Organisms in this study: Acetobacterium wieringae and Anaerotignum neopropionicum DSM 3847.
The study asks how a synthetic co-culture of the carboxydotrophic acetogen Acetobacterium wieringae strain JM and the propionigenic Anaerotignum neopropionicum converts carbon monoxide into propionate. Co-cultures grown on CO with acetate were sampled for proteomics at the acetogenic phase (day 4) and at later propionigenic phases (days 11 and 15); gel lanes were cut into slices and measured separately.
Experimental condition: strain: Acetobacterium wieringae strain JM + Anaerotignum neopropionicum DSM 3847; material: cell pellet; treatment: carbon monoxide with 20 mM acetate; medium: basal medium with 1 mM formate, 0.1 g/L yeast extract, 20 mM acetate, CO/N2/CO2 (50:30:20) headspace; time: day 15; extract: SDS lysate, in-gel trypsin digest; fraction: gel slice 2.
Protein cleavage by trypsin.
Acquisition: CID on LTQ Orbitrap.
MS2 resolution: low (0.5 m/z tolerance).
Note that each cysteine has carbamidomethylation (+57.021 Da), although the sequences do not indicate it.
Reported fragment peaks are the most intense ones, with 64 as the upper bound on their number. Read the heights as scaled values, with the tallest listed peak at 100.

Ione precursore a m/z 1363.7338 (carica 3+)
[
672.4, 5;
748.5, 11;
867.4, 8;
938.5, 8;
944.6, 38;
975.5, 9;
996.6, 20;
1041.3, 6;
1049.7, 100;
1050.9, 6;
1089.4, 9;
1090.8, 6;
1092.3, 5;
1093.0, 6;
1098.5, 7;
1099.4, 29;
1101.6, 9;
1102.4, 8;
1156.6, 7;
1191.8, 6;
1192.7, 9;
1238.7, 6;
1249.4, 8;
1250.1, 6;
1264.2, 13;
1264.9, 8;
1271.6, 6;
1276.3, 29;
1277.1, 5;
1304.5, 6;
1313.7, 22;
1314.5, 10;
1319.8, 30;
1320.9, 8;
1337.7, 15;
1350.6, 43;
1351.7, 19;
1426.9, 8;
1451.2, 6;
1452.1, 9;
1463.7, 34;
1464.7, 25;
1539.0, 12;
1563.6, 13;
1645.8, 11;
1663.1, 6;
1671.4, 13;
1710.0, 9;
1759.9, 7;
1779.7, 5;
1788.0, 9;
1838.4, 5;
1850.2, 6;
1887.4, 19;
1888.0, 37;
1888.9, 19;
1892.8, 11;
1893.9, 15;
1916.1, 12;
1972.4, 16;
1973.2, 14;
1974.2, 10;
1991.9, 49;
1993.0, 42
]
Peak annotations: 748.5 [y6], 975.5 [y8], 1089.4 [y9], 1249.4 [y10], 1350.6 [y11], 1463.7 [y12], 1888.0 [y16], 944.6 [y16^2+], 1049.7 [y18^2+], 1099.4 [y19^2+], 1156.6 [y20^2+], 1276.3 [y23^2+], 1319.8 [y24^2+], 1645.8 [y30^2+], 1838.4 [y34^2+], 672.4 [b7], 1238.7 [b12], 1337.7 [b13], 1539.0 [b15], 1892.8 [b19], 1991.9 [b20], 996.6 [b20^2+], 1101.6 [b22^2+], 1264.2 [b25^2+], 1313.7 [b26^2+], 1671.4 [b32^2+], 1972.4 [b37^2+], 1759.9 [b18-H2O], 1351.7 [y11 isotope], 1464.7 [y12 isotope], 1888.9 [y16 isotope], 1993.0 [b20 isotope]
ID: ETAITGVKPEVLVNSPAADVPLPDLVITCNNICNTLLK
Estimated probability: 99%
Close rivals: -
Modified residues: only the fixed ones
Error: +6.3 ppm
Matched intensity: 73%
Bonds covered: 19 of 37
Protein match: R-phenyllactate dehydratase subunit alpha (fldB, A0A136WE19)
Precursor neutral mass: 4088.180 Da
Stretches of unproven order: E1-I4, T5-V7, P9-L12, P16-A18, P21-L22, P23-L25, N31-I32, C33-L37